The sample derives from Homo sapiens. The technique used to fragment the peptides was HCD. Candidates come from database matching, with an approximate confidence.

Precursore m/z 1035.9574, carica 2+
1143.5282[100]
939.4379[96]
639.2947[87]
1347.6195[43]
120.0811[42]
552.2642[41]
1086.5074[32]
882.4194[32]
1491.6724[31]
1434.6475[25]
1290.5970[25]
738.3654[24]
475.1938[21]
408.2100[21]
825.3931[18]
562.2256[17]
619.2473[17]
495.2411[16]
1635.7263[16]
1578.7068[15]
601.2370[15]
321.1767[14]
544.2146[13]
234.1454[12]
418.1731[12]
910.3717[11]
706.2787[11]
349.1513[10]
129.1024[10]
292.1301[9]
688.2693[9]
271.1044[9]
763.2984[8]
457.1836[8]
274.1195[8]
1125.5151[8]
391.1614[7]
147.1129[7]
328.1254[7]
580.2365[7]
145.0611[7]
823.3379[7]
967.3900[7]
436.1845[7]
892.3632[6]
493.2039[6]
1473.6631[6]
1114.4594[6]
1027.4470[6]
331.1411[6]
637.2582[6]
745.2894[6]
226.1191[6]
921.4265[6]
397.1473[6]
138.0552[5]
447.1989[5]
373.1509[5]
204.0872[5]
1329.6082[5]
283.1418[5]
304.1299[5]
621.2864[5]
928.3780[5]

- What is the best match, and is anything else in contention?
  SGFGSGSGSGFGFGGSVSGSSSSK
Estimated confidence: high
Competing matches: -

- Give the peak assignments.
  120.0811 F immonium; 129.1024 y1-H2O; 145.0611 b2; 147.1129 y1; 234.1454 y2; 274.1195 b3-H2O; 292.1301 b3; 321.1767 y3; 331.1411 b4-H2O; 349.1513 b4; 408.2100 y4; 418.1731 b5-H2O; 436.1845 b5; 475.1938 b6-H2O; 493.2039 b6; 495.2411 y5; 552.2642 y6; 562.2256 b7-H2O; 580.2365 b7; 619.2473 b8-H2O; 621.2864 y7-H2O; 637.2582 b8; 639.2947 y7; 706.2787 b9-H2O; 738.3654 y8; 763.2984 b10-H2O; 825.3931 y9; 882.4194 y10; 910.3717 b11-H2O; 921.4265 y11-H2O; 928.3780 b11; 939.4379 y11; 967.3900 b12-H2O; 1027.4470 precursor-NH3++; 1086.5074 y12; 1114.4594 b13-H2O; 1125.5151 y13-H2O; 1143.5282 y13; 1290.5970 y14; 1329.6082 y15-H2O; 1347.6195 y15; 1434.6475 y16; 1473.6631 y17-H2O; 1491.6724 y17; 1578.7068 y18; 1635.7263 y19

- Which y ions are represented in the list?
  y1, y2, y3, y4, y5, y6, y7, y8, y9, y10, y11, y12, y13, y14, y15, y16, y17, y18 and y19.

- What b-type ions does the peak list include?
  b2, b3, b4, b5, b6, b7, b8 and b11.

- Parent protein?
  Keratin, type II cytoskeletal 4 (KRT4, P19013), residues 486 to 509.